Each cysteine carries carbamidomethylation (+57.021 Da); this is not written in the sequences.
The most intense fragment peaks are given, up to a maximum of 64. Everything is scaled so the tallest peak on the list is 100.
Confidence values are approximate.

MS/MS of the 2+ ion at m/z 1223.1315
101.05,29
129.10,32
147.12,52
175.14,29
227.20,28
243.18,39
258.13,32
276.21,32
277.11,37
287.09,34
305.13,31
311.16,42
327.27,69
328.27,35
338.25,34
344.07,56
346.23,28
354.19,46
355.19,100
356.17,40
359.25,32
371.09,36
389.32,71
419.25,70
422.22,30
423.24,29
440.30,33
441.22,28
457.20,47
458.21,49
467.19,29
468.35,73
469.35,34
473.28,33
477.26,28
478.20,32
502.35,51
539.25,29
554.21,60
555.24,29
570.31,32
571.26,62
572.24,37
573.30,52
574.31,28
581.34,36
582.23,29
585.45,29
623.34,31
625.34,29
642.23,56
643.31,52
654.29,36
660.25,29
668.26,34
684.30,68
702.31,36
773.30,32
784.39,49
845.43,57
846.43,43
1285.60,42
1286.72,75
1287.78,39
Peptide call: LSQQNITM[Oxidation]DLPETLGSQAILEK
Confidence: fairly high, 90%
Precursor error: +0.7 ppm
Intensity explained: 26%
Bonds covered: 10 of 21
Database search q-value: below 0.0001
Precursor neutral mass: 2444.248 Da
Order not fixed by the main ion series: L1-Q4, T7-L10, P11-L14, G15-Q17
Interpreted peaks: y1 at 147.12; y2 at 276.21; y3 at 389.32; y4 at 502.35; y5 at 573.30; y8 at 845.43; y12 at 1285.60; b4 at 457.20; b5 at 571.26; b6 at 684.30; y1-H2O at 129.10; b3-H2O at 311.16; b5-NH3 at 554.21; b5-NH3 isotope at 555.24

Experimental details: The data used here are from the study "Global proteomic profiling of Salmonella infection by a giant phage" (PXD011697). The sample: organism: Salmonella enterica serovar Typhimurium; material: cells; medium: M9CA medium with glucose. Enzyme used for proteolysis: trypsin. The measurements were made on Orbitrap Fusion Lumos. Fragment tolerance: 0.5 m/z.